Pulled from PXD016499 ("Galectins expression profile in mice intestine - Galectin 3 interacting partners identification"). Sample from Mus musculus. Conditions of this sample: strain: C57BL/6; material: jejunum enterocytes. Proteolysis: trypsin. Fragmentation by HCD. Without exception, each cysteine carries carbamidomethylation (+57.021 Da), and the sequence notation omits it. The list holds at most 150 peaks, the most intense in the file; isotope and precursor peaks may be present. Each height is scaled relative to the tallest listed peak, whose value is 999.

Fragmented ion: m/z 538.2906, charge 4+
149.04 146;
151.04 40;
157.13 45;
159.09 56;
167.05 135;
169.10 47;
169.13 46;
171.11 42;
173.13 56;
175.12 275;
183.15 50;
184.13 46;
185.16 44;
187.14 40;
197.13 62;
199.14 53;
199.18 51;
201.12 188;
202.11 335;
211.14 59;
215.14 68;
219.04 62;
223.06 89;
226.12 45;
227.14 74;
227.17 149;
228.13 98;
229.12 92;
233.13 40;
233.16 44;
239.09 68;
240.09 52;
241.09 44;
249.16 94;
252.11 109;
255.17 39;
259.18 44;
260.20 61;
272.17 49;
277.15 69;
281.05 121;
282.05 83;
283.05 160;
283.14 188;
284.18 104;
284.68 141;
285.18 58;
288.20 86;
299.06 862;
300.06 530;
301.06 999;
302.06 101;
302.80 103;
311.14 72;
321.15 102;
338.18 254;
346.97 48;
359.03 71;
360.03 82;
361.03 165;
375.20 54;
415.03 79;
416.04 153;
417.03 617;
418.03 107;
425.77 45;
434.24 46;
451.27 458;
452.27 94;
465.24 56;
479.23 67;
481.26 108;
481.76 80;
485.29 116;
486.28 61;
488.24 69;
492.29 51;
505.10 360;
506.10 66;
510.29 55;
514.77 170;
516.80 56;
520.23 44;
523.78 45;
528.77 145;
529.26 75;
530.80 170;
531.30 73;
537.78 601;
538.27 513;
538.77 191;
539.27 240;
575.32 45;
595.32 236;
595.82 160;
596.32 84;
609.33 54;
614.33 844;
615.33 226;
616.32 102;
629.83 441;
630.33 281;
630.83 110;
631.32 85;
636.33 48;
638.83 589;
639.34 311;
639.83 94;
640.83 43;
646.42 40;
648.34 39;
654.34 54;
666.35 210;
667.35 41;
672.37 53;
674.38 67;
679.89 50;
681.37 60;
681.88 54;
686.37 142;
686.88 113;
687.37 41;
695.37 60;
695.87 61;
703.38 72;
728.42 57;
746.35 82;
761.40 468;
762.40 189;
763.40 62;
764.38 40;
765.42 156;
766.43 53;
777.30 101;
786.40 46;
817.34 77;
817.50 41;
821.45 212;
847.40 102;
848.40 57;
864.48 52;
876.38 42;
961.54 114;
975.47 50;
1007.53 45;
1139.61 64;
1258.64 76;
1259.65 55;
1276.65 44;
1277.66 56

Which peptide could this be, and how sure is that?
HNLLRPETVESLFYLYR - very high, 99%

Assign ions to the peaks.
{"175.12": "y1", "338.18": "y2", "451.27": "y3", "614.33": "y4", "761.40": "y5", "252.11": "b2", "481.26": "b8²⁺", "530.80": "b9²⁺", "595.32": "b10²⁺", "1276.65": "b11", "638.83": "b11²⁺", "695.37": "b12²⁺", "321.15": "y2-NH3", "434.24": "y3-NH3", "596.32": "y4-H2O", "629.83": "b11-H2O²⁺", "686.37": "b12-H2O²⁺", "452.27": "y3 iso1", "481.76": "b8²⁺ iso1", "531.30": "b9²⁺ iso1", "595.82": "b10²⁺ iso1", "615.33": "y4 iso1", "630.33": "b11-H2O²⁺ iso1", "630.83": "b11-H2O²⁺ iso2", "639.34": "b11²⁺ iso1", "639.83": "b11²⁺ iso2", "686.88": "b12-H2O²⁺ iso1", "687.37": "b12-H2O²⁺ iso2", "695.87": "b12²⁺ iso1", "762.40": "y5 iso1", "763.40": "y5 iso2", "1277.66": "b11 iso1"}

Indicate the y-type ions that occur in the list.
y1, y2, y3, y4 and y5.

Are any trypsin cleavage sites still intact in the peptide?
No site was missed.